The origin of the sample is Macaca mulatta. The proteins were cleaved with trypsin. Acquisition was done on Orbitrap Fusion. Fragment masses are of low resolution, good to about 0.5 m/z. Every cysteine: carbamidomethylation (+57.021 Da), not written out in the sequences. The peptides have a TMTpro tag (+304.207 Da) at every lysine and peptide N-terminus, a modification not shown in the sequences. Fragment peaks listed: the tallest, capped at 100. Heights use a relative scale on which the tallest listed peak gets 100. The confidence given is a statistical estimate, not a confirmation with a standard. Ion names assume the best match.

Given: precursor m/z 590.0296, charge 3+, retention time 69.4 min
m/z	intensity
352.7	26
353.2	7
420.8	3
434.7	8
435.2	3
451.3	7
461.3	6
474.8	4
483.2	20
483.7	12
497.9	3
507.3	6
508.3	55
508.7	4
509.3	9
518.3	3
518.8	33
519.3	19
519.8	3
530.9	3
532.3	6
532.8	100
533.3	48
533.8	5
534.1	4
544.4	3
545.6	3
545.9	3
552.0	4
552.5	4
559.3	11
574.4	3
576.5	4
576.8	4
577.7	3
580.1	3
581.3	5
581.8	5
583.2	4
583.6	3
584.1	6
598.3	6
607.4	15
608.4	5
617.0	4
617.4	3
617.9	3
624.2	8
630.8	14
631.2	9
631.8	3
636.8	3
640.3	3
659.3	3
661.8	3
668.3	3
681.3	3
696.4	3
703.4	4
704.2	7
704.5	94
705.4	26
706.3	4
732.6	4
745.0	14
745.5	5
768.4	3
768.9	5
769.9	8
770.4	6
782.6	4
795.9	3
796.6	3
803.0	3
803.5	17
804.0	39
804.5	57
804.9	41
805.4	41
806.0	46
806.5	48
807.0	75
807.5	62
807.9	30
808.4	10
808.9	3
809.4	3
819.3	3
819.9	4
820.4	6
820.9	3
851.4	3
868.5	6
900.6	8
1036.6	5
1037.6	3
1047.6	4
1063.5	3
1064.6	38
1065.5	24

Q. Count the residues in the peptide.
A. Peptide length = 10 residues.

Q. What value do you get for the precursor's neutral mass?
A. The expression (m/z − 1.00728) × 3 evaluates to 1767.067 Da.

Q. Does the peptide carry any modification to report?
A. No, there is none to report.

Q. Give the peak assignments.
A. 352.7 [y4++] | 451.3 [y1] | 461.3 [b1] | 483.2 [b5++] | 508.3 [y2] | 532.8 [b6++] | 607.4 [y3] | 608.4 [y3 iso1] | 630.8 [b8++] | 703.4 [b3-H2O] | 704.5 [y4] | 705.4 [y4 iso1] | 803.5 [y5] | 868.5 [b4] | 900.6 [y6] | 1064.6 [b6] | 1065.5 [b6 iso1]

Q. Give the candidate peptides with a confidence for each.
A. RPYFPVPVGK
Match probability: 95%
Other possibilities: none

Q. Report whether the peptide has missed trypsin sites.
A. There are none.

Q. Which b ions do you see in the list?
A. b1, b4, b5, b6 and b8.

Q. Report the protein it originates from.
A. Complement factor H (CFH, H9H3P6), residues 342 to 351; number of other genes with the same peptide: 2.